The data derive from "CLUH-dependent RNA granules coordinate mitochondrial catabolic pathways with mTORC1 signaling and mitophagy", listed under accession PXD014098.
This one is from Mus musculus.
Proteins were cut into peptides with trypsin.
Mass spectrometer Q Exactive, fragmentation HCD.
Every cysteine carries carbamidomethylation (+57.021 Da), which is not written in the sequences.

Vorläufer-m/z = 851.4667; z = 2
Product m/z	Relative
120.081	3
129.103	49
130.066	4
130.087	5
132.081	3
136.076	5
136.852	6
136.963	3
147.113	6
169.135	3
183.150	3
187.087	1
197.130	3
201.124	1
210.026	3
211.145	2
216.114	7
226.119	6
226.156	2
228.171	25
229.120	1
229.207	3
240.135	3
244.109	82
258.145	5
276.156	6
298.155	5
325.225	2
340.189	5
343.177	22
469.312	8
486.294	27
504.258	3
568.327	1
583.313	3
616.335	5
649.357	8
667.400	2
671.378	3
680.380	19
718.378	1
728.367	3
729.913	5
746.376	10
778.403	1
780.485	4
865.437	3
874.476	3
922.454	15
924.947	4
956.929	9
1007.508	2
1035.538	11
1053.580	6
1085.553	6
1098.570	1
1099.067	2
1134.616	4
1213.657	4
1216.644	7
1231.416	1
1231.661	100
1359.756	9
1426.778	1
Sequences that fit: {"GWVKPVIGSEYPLEK": "99%"}
PTMs: none; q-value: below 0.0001
Assigned peaks:
147.11 → y1
276.16 → y2
486.29 → y4
649.36 → y5
778.40 → y6
865.44 → y7
922.45 → y8
1035.54 → y9
1134.62 → y10
1231.66 → y11
616.34 → y11^2
1359.76 → y12
680.38 → y12^2
729.91 → y13^2
244.11 → b2
343.18 → b3
568.33 → b5
667.40 → b6
780.49 → b7
1053.58 → b10
1216.64 → b11
1426.78 → b13
129.10 → y1-H2O
130.09 → y1-NH3
258.15 → y2-H2O
1213.66 → y11-H2O
671.38 → y12-H2O^2
216.11 → a2
169.14 → PV-CO internal
183.15 → PL-CO internal
197.13 → PV internal
211.15 → PL internal
226.16 → KP internal
228.17 → VK internal
325.23 → VKP internal
340.19 → PLE internal
583.31 → PVIGSE internal
136.08 → imm. Y